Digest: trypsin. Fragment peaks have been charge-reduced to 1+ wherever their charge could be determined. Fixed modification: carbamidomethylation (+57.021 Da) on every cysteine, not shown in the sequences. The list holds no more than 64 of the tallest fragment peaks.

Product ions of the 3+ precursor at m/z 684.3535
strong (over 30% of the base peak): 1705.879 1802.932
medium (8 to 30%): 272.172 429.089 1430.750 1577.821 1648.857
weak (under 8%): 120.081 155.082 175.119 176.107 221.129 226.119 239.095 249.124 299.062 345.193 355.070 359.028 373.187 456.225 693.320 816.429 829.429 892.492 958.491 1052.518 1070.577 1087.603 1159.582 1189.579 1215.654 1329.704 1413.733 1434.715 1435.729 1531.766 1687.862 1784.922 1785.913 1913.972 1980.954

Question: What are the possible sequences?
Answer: FTPGAFTNQIQAAFREPR, very high

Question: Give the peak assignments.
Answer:
120.08: imm(F)
155.08: int(PG)
175.12: y1+
221.13: a2+
226.12: int(PGA)
249.12: b2+
272.17: y2+
373.19: int(PGAF)
456.23: b5-H2O+
829.43: y7-NH3+
1070.58: y9-NH3+
1087.60: y9+
1215.65: y10+
1329.70: y11+
1413.73: y12-NH3+
1430.75: y12+
1577.82: y13+
1648.86: y14+
1687.86: y15-H2O+
1705.88: y15+
1784.92: y16-H2O+
1785.91: y16-NH3+
1802.93: y16+

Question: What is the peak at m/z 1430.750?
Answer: Ion y12+ is the peak at m/z 1430.750: the last 12 residues (TNQIQAAFREPR), charge 1+.

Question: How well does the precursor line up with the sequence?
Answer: The mass error is +0.1 ppm, as the calculated m/z is 684.3534.

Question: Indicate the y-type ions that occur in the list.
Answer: y1, y2, y9, y10, y11, y12, y13, y14, y15 and y16.